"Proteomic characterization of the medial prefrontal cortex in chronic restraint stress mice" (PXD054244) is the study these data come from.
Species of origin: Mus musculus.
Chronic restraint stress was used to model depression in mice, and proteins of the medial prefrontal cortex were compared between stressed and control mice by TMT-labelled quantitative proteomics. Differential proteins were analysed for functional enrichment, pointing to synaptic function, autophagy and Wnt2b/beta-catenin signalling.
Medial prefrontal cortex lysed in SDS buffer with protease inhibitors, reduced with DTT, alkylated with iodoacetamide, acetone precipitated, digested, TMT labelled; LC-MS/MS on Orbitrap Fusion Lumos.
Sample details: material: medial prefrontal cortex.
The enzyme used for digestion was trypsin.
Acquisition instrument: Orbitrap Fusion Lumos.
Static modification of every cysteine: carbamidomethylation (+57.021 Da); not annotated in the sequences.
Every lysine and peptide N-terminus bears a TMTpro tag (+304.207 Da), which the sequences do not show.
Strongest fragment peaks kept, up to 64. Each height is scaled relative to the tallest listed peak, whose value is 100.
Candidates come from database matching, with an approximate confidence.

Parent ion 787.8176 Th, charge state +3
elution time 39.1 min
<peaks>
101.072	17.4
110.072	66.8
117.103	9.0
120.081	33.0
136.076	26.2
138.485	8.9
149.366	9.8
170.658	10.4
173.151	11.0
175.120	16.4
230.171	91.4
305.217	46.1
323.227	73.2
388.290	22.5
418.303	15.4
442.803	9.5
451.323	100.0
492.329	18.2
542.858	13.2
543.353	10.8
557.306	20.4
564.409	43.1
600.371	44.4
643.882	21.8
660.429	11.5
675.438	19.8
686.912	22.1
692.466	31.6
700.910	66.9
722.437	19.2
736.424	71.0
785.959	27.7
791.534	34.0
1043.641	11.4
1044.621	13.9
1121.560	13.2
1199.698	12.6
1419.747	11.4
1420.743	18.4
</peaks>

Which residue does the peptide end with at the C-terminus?
Lysine, symbol K.

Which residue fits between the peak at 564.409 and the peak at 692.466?
The step is 128.057; glutamine (Q) has residue mass 128.059 and matches it.

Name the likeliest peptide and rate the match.
1. KFVTDSNAVVQLK: near certain, 99%

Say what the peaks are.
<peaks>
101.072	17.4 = Imm-Q
110.072	66.8 = ?
117.103	9.0 = ?
120.081	33.0 = Imm-F
136.076	26.2 = ?
138.485	8.9 = ?
149.366	9.8 = ?
170.658	10.4 = ?
173.151	11.0 = ?
175.120	16.4 = ?
230.171	91.4 = ?
305.217	46.1 = tag ion
323.227	73.2 = ?
388.290	22.5 = ?
418.303	15.4 = ?
442.803	9.5 = b2^2
451.323	100.0 = y1
492.329	18.2 = b3^2
542.858	13.2 = b4^2
543.353	10.8 = ?
557.306	20.4 = ?
564.409	43.1 = y2
600.371	44.4 = b5^2
643.882	21.8 = b6^2
660.429	11.5 = ?
675.438	19.8 = y3-17
686.912	22.1 = ?
692.466	31.6 = y3
700.910	66.9 = b7^2
722.437	19.2 = ?
736.424	71.0 = b8^2
785.959	27.7 = b9^2
791.534	34.0 = y4
1043.641	11.4 = ?
1044.621	13.9 = ?
1121.560	13.2 = ?
1199.698	12.6 = ?
1419.747	11.4 = ?
1420.743	18.4 = ?
</peaks>

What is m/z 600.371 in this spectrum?
You are looking at b5^2 at m/z 600.371, which corresponds to the first 5 residues (KFVTD), charge 2+.

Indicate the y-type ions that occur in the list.
y1, y2, y3 and y4.

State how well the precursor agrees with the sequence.
A theoretical m/z of 787.8156 puts the error at +2.6 ppm.

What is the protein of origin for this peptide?
Cytoskeleton-associated protein 5 (Ckap5, A2AGT5), residues 55 to 67.